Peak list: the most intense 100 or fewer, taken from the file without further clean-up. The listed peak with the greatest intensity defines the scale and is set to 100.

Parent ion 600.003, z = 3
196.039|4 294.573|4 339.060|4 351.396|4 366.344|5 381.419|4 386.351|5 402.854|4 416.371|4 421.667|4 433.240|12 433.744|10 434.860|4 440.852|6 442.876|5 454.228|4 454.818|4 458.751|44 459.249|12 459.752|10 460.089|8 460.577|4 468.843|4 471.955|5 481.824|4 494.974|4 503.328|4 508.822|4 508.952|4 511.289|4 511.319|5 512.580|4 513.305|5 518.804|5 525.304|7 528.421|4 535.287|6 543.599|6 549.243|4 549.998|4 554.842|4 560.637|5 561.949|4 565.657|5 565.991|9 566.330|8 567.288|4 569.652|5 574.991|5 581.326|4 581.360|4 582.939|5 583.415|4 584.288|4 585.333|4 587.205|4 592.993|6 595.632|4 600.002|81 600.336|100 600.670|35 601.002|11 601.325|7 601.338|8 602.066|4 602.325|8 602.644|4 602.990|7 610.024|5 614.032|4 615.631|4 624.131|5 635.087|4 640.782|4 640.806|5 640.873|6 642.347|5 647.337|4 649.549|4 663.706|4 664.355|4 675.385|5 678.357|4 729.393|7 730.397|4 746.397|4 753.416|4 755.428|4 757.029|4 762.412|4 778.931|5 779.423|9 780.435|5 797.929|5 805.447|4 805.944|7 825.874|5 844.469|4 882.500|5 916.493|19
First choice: (+42.01)-AKVAKDLNPGVQKMSLG
Confidence in the match: 90%
Elemental formula: C78H136N22O24S
Calculated monoisotopic mass: 1796.9819 Da
Matched intensity: 49%
Cleavages seen: 6 of 16
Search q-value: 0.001
Species: Mus musculus
Explained peaks:
y5	535.287
y7	762.412
y9	916.493
y9++	458.751
y14++	729.393
y15++	778.931
b8	882.500
b15++	805.447
b8-NH3++	433.240
b14-NH3++	753.416
parent+++	600.002
b8-NH3++ 13C	433.744
y9++ 13C	459.249
y9++ 13C2	459.752
parent+++ 13C	600.336
parent+++ 13C2	600.670
parent+++ 13C3	601.002
b15++ 13C	805.944

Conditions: Source species: Mus musculus. Sample conditions: material: muscle; extract: endogenous peptide extract. Which protease was used? None; the peptides were measured undigested. Acquisition instrument: timsTOF HT.